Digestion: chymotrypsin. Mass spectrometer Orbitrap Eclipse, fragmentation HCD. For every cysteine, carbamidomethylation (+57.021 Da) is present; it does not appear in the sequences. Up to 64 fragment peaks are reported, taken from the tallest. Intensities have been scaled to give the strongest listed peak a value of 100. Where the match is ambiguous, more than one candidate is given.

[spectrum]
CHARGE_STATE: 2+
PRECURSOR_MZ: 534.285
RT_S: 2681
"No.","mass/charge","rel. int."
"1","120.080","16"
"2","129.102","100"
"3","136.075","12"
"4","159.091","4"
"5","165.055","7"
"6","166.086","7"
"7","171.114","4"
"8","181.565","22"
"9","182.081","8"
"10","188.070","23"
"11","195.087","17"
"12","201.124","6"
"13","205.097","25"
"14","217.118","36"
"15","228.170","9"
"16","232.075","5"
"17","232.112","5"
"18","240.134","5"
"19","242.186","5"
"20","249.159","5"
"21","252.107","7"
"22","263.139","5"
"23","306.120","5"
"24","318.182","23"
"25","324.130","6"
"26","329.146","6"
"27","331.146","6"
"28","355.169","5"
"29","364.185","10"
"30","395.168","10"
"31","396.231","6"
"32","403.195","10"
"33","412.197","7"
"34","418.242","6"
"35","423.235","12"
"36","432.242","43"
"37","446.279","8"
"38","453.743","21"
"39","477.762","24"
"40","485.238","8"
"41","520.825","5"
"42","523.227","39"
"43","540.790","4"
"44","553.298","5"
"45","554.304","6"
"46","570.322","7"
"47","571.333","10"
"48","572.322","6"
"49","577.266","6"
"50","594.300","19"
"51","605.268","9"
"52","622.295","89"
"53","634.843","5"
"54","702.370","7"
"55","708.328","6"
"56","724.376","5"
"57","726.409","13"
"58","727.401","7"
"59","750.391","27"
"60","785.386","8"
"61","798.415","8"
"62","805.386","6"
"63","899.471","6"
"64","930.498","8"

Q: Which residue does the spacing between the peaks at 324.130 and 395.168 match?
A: Spacing 71.038 -> alanine (A), residue mass 71.037.

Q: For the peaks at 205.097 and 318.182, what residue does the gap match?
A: Delta = 113.085; match: leucine or isoleucine (L/I) (residue mass 113.084).

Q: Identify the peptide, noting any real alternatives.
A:
1) HGEAQVKIW	99%

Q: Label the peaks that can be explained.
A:
| m/z | ion |
|---|---|
| 622.295 | b6 |
| 432.242 | b8++ |
| 523.227 | b5 |
| 750.391 | b7 |
| 205.097 | y1 |
| 318.182 | y2 |
| 594.300 | a6 |
| 195.087 | b2 |
| 423.235 | b8-H2O++ |
| 395.168 | b4 |
| 605.268 | b6-NH3 |
| 446.279 | y3 |
| 930.498 | y8 |
| 324.130 | b3 |
| 329.146 | internal-EAQ |
| 306.120 | b3-H2O |
| 159.091 | imm. W |

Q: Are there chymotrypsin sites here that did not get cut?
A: There are none.

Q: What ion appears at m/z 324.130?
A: m/z: 324.130 | Ion: b3 | Description: the first 3 residues (HGE), charge 1+